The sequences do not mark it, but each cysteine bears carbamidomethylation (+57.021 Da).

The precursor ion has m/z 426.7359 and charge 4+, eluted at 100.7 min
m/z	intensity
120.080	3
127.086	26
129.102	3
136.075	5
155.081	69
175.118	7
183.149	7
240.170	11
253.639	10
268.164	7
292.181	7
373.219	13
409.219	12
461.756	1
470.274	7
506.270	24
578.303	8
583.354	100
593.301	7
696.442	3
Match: KAIVHLYNATSPSFR
Posterior probability: 90%
PTMs: none; Mass error: -0.6 ppm; Intensity explained: 23%; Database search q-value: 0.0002; Source protein: 2-isopropylmalate synthase (leuA, Q88P28); Position in protein: 124-138; Taxon: Pseudomonas putida; Precursor neutral mass: 1702.914 Da; Residues whose order the peaks leave open: K1-N8, A9-T10, S13-F14
Fragment matches: immonium F 120.08 | immonium Y 136.08 | y1 175.12 | y4++ 253.64 | y3 409.22 | b8-NH3++ 461.76 | b8++ 470.27 | y4 506.27 | y5 593.30
Probable second peptide in the scan: GPIPLPTR, charge 2, m/z 425.76; its peaks: b2 155.08 | b3 268.16 | y3 373.22 | y5 583.35 | y6 696.44

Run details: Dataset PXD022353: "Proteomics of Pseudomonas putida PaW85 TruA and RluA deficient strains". The sample derives from Pseudomonas putida KT2440. Sample details: strain: PaW85 (KT2440 isogenic); material: whole cells; genotype: truA deletion; medium: M9 glucose + casamino acids; time: mid-log phase. Protein digestion was performed with trypsin. MS used: LTQ Orbitrap XL.